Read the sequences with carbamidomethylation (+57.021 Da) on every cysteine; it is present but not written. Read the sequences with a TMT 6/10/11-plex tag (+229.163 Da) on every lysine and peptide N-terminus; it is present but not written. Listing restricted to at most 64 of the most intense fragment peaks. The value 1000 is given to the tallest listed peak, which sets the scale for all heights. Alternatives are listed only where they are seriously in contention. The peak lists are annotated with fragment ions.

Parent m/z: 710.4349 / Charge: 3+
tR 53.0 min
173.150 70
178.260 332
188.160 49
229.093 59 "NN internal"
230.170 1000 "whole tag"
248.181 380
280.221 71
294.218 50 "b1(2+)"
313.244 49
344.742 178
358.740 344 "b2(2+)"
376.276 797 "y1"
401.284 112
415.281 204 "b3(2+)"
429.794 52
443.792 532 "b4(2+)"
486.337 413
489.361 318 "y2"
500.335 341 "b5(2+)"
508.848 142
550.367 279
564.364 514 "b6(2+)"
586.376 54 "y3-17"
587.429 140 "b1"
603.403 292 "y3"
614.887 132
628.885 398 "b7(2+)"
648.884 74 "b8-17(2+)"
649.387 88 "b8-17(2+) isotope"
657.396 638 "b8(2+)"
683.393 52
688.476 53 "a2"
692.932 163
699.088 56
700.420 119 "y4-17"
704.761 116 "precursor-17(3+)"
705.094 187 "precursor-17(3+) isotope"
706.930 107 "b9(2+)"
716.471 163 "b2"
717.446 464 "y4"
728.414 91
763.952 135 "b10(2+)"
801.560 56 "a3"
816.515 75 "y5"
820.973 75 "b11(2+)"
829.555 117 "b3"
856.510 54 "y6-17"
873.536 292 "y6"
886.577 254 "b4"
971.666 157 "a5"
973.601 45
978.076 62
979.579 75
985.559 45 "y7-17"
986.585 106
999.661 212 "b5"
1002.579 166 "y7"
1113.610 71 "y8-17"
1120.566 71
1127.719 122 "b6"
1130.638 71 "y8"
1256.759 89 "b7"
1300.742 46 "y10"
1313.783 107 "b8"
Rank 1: KELGLQEGVNNLK [firm]
Monoisotopic mass: 2128.2824 Da
Measured neutral mass: 2128.283 Da
Residues the ladder does not order: none

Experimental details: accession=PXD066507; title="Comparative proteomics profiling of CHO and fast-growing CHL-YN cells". Taxon: Cricetulus griseus. Conditions of this sample: tmt channels: CHO-K1-IgG cells, CHL-YN-IgG cells, lung tissue (triplicates); fraction: 12. The sample was digested using trypsin. These are HCD spectra acquired on Orbitrap Fusion Lumos.